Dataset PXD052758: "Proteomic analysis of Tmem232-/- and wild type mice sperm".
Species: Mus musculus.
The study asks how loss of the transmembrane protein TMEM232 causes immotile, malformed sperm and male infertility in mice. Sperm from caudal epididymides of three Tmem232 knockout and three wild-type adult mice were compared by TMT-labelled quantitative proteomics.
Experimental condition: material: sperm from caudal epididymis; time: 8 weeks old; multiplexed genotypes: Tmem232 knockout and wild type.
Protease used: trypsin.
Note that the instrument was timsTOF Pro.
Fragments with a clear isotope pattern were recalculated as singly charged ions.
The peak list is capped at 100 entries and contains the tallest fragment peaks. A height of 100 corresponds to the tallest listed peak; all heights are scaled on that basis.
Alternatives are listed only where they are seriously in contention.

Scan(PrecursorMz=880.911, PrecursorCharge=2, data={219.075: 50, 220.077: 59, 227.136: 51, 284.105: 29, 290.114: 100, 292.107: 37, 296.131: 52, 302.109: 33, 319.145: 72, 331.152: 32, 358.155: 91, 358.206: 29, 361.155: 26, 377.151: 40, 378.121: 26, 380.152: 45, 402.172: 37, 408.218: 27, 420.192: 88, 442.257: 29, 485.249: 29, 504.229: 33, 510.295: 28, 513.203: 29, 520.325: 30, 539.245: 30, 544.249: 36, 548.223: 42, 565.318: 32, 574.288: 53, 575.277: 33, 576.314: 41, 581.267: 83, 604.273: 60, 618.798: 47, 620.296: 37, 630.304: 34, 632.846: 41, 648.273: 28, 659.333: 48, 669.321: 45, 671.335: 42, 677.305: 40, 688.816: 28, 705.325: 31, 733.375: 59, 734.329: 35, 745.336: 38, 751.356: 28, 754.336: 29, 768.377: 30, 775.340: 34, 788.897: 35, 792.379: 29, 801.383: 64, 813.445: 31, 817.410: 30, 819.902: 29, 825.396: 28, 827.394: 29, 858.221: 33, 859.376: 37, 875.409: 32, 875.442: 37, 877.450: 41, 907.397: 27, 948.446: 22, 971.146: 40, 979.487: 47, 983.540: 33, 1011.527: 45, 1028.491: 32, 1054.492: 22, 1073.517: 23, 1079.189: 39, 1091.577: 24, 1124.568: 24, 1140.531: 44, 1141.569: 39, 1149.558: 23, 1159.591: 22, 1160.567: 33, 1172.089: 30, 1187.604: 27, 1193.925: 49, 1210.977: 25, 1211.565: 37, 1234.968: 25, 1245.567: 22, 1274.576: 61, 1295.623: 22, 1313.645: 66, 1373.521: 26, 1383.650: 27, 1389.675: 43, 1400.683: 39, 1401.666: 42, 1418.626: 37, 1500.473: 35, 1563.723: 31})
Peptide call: SMAASGN(+0.98)LGHTPFLDEL
Certainty: 0.55
Neutral mass: 1759.807 Da
Fragment ions:
mz,ion
733.375,y6
1028.491,y9
1141.569,y10
1313.645,y12
1400.683,y13
290.114,b3
361.155,b4
358.155,y3-18
620.296,y11-17^2
1295.623,y12-18
1383.650,y13-17